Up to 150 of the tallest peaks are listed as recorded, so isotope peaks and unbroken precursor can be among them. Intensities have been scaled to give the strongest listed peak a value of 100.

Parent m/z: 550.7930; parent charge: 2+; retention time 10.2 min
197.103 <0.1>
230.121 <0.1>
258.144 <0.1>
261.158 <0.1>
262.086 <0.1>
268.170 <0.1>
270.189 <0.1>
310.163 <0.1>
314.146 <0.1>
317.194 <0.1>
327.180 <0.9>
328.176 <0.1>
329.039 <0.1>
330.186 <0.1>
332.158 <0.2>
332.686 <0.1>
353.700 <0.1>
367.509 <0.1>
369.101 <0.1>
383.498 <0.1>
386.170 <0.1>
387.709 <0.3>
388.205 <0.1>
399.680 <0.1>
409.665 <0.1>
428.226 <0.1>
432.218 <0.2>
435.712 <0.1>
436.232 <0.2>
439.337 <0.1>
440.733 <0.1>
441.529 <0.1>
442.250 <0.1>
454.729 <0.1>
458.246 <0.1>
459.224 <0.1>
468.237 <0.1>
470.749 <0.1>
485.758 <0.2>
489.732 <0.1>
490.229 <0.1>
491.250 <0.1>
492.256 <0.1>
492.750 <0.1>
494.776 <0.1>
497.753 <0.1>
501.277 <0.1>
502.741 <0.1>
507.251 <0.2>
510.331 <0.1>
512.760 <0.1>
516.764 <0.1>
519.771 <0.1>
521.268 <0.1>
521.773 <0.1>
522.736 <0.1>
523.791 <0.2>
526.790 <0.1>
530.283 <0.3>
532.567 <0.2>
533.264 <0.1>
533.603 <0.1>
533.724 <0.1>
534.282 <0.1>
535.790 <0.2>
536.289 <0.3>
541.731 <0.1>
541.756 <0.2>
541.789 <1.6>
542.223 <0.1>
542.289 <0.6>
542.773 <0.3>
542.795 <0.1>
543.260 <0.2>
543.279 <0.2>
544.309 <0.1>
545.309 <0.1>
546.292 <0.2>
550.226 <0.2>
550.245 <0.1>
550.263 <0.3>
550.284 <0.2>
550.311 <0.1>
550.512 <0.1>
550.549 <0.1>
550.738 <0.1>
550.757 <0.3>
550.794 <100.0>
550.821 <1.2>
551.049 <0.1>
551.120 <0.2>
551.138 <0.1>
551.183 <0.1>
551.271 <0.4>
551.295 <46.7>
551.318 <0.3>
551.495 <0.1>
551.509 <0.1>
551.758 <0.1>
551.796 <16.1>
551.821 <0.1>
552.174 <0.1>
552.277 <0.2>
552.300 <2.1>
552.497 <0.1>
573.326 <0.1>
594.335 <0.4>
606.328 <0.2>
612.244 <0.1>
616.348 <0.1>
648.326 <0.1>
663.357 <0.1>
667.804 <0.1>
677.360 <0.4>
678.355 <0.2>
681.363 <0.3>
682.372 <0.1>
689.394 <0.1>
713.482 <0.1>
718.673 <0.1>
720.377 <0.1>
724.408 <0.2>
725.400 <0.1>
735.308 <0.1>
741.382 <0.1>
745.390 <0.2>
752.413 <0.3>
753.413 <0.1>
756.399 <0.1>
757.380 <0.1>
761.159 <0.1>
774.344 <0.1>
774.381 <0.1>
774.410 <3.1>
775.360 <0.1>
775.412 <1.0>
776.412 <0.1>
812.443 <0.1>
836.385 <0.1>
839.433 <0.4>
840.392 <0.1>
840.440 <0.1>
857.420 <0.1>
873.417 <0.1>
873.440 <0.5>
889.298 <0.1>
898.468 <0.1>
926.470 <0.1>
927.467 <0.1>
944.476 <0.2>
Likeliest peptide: [Acetyl]-AGRPAVSASSR
Confidence in the match: confident
Could also be: none close
Calculated mass: 1099.5734 Da | Precursor mass error: -1.8 ppm | Bond coverage: 8 of 10 | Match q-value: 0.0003
Fragment matches:
507.251 y5
606.328 y6
677.360 y7
774.410 y8
387.709 y8++
327.180 b3
594.335 b6
681.363 b7
752.413 b8
839.433 b9
926.470 b10
332.158 y3-NH3
490.229 y5-NH3
756.399 y8-H2O
757.380 y8-NH3
485.758 y10-NH3++
663.357 b7-H2O
454.729 b10-H2O++
724.408 a8
541.789 p-H2O++
550.794 p++
258.144 internal AVS
542.289 p-H2O++ 13C
542.795 p-H2O++ 13C2
682.372 b7 13C
753.413 b8 13C
775.412 y8 13C
776.412 y8 13C2
840.440 b9 13C

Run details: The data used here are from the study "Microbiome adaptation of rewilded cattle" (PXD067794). The sample is from Bos taurus. Conditions of this sample: material: feces; setting: rewilded free-ranging herd, forest and coastal foraging; extract: microbial cell protein, in-gel tryptic digest. Digestion enzyme: trypsin. Acquisition instrument: timsTOF Pro.